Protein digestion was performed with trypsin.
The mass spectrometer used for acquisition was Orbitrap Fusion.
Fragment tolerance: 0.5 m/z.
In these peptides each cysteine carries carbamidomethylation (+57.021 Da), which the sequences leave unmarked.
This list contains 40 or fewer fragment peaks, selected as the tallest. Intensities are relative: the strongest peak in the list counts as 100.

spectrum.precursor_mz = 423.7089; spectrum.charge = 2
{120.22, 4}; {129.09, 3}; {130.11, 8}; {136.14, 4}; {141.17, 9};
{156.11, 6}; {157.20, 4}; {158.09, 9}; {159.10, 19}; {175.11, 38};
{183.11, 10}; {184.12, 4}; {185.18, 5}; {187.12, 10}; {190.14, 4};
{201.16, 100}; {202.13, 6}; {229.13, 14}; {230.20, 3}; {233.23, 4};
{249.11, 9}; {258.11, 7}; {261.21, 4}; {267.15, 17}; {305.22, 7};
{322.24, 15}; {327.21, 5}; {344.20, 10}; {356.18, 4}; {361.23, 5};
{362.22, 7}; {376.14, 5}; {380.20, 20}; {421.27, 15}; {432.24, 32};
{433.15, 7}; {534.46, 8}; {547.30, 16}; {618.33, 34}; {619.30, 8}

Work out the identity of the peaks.
201.16 a2
175.11 y1
618.33 y5
432.24 y3
159.10 imm. W
547.30 y4
229.13 b2
344.20 y2-NH3
158.09 y1-NH3
619.30 y5 iso1
433.15 y3 iso1
361.23 y2

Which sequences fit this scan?
DLADAWR [secure, 99%]